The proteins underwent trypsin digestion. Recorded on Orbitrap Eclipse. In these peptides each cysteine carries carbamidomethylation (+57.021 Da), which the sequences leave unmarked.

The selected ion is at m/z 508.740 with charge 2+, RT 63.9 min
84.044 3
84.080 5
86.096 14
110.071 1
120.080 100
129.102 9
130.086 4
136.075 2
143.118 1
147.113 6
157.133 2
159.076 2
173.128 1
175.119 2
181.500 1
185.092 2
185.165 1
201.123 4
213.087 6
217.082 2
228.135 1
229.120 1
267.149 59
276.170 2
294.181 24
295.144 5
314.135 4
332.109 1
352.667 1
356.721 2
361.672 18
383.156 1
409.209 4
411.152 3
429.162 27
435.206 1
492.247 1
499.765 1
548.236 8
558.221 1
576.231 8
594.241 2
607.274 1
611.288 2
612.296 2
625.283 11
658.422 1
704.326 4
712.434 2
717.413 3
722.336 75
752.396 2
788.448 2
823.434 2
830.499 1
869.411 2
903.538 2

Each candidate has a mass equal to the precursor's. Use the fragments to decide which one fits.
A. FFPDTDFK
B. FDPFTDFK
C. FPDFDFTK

A, peptide FFPDTDFK. Matched b and y ions by option: 9 for A, 5 for B and 3 for C.

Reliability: 99%
Marked peaks: 84.080 -> immonium K-17; 120.080 -> immonium F; 129.102 -> y1-18; 130.086 -> y1-17; 147.113 -> y1; 185.092 -> int. PD-28; 213.087 -> int. PD; 217.082 -> int. DT; 267.149 -> a2; 276.170 -> y2-18; 294.181 -> y2; 295.144 -> b2; 314.135 -> int. PDT; 332.109 -> int. DTD; 352.667 -> y6-18^2; 361.672 -> y6^2; 409.209 -> y3; 429.162 -> int. PDTD; 435.206 -> y7^2; 492.247 -> y4-18; 576.231 -> int. PDTDF; 607.274 -> y5-18; 625.283 -> y5; 704.326 -> y6-18; 722.336 -> y6; 869.411 -> y7